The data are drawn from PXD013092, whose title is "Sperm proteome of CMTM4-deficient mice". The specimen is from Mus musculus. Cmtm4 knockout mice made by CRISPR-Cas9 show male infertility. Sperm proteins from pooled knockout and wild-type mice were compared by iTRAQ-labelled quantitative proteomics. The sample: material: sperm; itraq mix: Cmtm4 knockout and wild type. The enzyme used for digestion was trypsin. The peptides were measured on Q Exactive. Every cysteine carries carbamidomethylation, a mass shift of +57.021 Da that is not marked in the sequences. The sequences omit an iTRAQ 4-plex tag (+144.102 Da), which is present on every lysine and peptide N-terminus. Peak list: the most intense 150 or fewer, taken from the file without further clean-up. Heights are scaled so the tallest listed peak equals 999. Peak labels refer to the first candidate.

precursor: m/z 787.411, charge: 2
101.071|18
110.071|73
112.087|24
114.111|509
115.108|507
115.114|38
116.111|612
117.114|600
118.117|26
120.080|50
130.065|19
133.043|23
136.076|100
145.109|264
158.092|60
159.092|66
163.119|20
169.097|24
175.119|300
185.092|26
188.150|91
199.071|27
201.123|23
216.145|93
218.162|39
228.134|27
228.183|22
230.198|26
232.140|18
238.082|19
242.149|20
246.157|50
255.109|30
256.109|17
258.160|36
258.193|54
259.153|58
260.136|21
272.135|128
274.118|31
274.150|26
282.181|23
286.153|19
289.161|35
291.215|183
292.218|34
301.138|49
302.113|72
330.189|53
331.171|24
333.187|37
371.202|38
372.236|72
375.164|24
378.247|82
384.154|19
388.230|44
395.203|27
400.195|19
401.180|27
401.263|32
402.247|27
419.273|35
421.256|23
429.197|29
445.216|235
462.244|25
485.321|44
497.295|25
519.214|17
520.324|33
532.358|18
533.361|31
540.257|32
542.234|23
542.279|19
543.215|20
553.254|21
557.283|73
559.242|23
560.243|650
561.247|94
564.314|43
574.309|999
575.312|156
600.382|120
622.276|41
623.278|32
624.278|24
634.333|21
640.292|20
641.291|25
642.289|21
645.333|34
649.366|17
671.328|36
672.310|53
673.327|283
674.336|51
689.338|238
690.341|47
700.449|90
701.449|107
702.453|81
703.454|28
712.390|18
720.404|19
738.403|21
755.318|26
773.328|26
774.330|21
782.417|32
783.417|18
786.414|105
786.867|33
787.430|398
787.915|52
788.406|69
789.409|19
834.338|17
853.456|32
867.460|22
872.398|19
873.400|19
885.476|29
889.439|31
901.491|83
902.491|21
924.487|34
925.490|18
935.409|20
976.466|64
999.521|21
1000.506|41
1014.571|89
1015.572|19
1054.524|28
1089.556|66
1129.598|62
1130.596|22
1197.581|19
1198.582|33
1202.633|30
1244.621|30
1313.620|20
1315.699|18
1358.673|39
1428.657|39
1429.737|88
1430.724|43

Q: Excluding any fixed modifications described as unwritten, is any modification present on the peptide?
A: Yes; deamidation on N8.

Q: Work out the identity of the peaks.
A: immonium R-NH3 (112.087); tag reporter (114.111); tag reporter (115.108); tag reporter (115.114); tag reporter (116.111); tag reporter (117.114); tag reporter iso1 (118.117); whole tag (145.109); y1-NH3 (158.092); immonium W (159.092); y1 (175.119); a1 (188.150); b1 (216.145); internal WV-CO (258.160); y2-NH3 (272.135); internal N[Deamidated]W-CO (274.118); internal WV (286.153); y2 (289.161); internal N[Deamidated]W (302.113); b2 (330.189); y3-NH3 (371.202); y3 (388.230); internal WVN (400.195); internal VN[Deamidated]W (401.180); b3 (445.216); b4-H2O (542.234); b4-NH3 (543.215); y4-NH3 (557.283); b4 (560.243); b4 iso1 (561.247); y4 (574.309); y4 iso1 (575.312); a5 (645.333); y11-NH3 2+ (671.328); y5-NH3 (672.310); b5 (673.327); b5 iso1 (674.336); y5 (689.338); y5 iso1 (690.341); b7 (885.476); y7 (901.491); y7 iso1 (902.491); b8 (1000.506); y8 (1014.571); y8 iso1 (1015.572); y9 (1129.598); y9 iso1 (1130.596); y10 (1244.621); y11 (1358.673)

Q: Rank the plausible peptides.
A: ANDDIIVN[Deamidated]WVNR
Match confidence: 0.99

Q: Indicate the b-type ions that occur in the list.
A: b1, b2, b3, b4, b5, b7 and b8.

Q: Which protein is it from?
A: Plastin-3 (Pls3, Q99K51), residues 519 to 530.

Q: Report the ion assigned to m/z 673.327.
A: That's b5 at m/z 673.327, in other words the first 5 residues (ANDDI), charge 1+.

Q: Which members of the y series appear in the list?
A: y1, y2, y3, y4, y5, y7, y8, y9, y10 and y11.